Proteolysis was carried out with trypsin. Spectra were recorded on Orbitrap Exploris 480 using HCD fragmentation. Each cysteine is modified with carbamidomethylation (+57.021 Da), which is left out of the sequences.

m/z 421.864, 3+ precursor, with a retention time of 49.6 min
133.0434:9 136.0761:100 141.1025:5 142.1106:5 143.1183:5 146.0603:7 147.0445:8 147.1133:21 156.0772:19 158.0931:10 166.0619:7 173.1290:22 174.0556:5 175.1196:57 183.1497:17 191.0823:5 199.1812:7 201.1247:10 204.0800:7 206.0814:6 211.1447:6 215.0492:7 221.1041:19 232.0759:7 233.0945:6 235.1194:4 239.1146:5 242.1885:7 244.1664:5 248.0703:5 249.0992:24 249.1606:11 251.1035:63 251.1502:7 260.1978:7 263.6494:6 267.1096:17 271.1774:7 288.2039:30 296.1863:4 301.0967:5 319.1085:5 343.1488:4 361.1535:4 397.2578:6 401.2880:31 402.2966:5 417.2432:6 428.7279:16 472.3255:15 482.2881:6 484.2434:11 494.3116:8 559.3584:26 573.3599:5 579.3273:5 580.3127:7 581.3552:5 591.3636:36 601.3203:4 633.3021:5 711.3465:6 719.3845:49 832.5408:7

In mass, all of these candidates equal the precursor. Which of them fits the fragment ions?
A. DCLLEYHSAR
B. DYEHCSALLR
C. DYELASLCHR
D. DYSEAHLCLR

B, namely DYEHCSALLR. The number of matched b and y ions is 2 for A, 7 for B, 2 for C and 2 for D.

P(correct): 99%
Ion assignments:
133.04: imm. C(cam)
136.08: imm. Y
158.09: y1-NH3
175.12: y1
239.11: internal EH-CO
248.07: internal CS
249.10: internal EH-H2O
251.10: a2
267.11: internal EH
271.18: y2-NH3
288.20: y2
401.29: y3
428.73: y7^2
472.33: y4
484.24: y8-H2O^2
559.36: y5
719.38: y6
Another precursor seems to contribute: ACSILKPPHLK (3+, m/z 421.91): y1 147.11, b2 232.08, y2 260.20, b3 319.11, y3 397.26, y4 494.31, y5 591.36, y7 832.54